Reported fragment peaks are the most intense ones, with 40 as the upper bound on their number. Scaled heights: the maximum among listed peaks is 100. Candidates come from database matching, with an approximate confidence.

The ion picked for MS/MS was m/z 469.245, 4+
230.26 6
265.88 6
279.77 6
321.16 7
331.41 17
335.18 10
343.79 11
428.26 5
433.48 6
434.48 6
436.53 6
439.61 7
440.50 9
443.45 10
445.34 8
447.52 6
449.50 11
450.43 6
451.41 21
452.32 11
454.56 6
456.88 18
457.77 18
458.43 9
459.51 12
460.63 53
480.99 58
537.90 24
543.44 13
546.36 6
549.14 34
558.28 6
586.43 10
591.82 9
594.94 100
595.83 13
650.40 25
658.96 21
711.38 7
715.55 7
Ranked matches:
  TKSQLQNNPSDDKLASK [confident]
Mods: none; Chemical formula: C77H132N24O30; Monoisotopic mass: 1872.9541 Da; Matched intensity: 54%; Backbone bonds with an ion: 9 of 16; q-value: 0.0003; Neutral mass: 1872.951 Da
Fragment assignments: {"546.36": "y5", "331.41": "y6++", "480.99": "y9++", "537.90": "y10++", "594.94": "y11++", "658.96": "y12++", "715.55": "y13++", "549.14": "y15+++", "591.82": "y16+++", "230.26": "b2", "445.34": "b4", "558.28": "b5", "279.77": "b5++", "343.79": "b6++", "457.77": "b8++", "428.26": "b4-NH3"}

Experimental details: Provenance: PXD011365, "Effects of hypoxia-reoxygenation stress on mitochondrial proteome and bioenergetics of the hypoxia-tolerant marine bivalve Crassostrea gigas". Sample organism: Magallana gigas. Recorded for this sample: material: gill mitochondria; extract: phosphoprotein-enriched mitochondrial proteins. Digestion of the proteins employed trypsin. Fragment m/z values are accurate only to about 0.5.